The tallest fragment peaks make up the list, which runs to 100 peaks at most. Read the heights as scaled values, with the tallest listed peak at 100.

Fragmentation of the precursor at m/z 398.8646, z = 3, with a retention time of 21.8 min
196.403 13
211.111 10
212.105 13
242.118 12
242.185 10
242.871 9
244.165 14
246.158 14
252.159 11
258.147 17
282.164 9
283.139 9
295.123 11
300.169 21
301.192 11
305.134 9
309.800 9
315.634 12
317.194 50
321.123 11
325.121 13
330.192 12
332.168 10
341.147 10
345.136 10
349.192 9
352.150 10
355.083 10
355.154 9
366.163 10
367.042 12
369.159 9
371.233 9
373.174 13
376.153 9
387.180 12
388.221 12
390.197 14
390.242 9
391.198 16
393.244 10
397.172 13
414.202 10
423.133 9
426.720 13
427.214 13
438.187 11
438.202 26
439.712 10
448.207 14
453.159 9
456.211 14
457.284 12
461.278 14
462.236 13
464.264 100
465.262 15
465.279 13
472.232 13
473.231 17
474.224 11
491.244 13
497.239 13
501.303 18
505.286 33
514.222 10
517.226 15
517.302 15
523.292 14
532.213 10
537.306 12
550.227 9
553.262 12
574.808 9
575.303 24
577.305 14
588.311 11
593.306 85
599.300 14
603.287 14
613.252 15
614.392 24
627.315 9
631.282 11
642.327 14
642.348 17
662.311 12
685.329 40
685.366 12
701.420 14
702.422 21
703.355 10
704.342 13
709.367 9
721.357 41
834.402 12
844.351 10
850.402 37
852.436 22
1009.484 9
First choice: TDKEQEFAAR (almost certain)
Taxon: Homo sapiens | Cleavage: one end was not made by the enzyme
Assigned peaks:
246.158 → y2
317.194 → y3
464.264 → y4
593.306 → y5
721.357 → y6
850.402 → y7
474.224 → b4
366.163 → b6++
300.169 → y3-NH3
575.303 → y5-H2O
703.355 → y6-H2O
704.342 → y6-NH3
456.211 → b4-H2O
373.174 → internal DKE

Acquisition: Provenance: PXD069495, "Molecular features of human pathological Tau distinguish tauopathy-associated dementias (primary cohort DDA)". The origin of the sample is Homo sapiens. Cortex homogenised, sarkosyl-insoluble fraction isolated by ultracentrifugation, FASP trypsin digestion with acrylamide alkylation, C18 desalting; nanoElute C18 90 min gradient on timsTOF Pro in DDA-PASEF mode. The peptides result from digestion with trypsin. Acquired on timsTOF Pro.